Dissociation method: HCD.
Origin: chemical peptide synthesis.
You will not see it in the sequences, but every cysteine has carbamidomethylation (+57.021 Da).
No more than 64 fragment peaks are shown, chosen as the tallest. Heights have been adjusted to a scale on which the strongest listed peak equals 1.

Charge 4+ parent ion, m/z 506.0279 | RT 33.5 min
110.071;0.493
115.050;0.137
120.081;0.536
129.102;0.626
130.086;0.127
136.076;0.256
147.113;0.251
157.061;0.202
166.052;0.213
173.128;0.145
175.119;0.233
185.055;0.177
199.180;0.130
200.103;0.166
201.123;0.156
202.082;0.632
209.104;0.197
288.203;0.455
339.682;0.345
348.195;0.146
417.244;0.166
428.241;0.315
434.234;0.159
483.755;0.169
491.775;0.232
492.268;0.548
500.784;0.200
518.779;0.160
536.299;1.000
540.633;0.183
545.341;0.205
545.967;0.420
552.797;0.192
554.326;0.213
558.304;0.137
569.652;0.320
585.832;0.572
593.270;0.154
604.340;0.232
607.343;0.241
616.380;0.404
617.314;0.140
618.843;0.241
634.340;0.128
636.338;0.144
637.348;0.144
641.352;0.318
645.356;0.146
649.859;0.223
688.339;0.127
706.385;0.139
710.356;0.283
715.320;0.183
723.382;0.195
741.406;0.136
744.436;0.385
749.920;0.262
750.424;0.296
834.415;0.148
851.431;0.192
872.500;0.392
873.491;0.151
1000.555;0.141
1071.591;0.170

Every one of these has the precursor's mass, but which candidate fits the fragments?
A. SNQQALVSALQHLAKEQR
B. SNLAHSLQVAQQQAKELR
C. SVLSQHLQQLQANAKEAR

Best fit: B

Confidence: almost certain, 99%
Labelled peaks:
- 110.071: immonium H
- 173.128: internal SL-CO
- 175.119: y1
- 185.055: b2-NH3
- 200.103: internal AQ
- 201.123: internal SL
- 202.082: b2
- 209.104: internal AH
- 288.203: y2
- 417.244: y3
- 428.241: y7-NH3²⁺
- 491.775: y8-H2O²⁺
- 492.268: y8-NH3²⁺
- 500.784: y8²⁺
- 536.299: y9²⁺
- 545.341: y4
- 545.967: y14³⁺
- 569.652: y15³⁺
- 585.832: y10²⁺
- 593.270: b6-NH3
- 607.343: y16³⁺
- 616.380: y5
- 641.352: y11-NH3²⁺
- 645.356: y17³⁺
- 649.859: y11²⁺
- 723.382: b7
- 741.406: y13-NH3²⁺
- 744.436: y6
- 749.920: y13²⁺
- 750.424: y13²⁺+i
- 834.415: b8-NH3
- 851.431: b8
- 872.500: y7
- 1000.555: y8
- 1071.591: y9